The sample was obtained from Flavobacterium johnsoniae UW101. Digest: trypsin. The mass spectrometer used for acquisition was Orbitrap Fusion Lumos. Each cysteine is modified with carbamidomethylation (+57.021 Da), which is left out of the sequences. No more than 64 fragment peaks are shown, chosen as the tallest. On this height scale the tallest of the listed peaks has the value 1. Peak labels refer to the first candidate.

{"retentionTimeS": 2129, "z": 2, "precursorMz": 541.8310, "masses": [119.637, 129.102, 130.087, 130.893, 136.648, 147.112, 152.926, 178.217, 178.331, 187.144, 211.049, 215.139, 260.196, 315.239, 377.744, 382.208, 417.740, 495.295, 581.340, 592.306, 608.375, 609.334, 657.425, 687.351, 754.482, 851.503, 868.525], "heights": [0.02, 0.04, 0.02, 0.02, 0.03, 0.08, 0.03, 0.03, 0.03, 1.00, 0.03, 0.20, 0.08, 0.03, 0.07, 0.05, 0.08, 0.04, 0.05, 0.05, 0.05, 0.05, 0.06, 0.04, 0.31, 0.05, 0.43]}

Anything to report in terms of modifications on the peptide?
None.

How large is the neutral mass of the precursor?
1081.647 Da = 2 × (m/z − 1.00728).

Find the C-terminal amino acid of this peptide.
Lysine, symbol K.

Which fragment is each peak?
147.11 y1+, 260.20 y2+, 657.43 y6+, 754.48 y7+, 377.74 y7++, 868.53 y8+, 215.14 b2+, 129.10 y1-H2O+, 130.09 y1-NH3+, 851.50 y8-NH3+, 187.14 a2+, 382.21 internal PNGL, 495.30 internal PNGLI, 608.38 internal PNGLII

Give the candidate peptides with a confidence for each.
TINPNGLIIK
Posterior probability: 99%
Not ruled out: none close

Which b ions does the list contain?
b2.

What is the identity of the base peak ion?
The identity of the m/z 187.144 peak is a2+: the first 2 residues (TI), charge 1+, minus CO.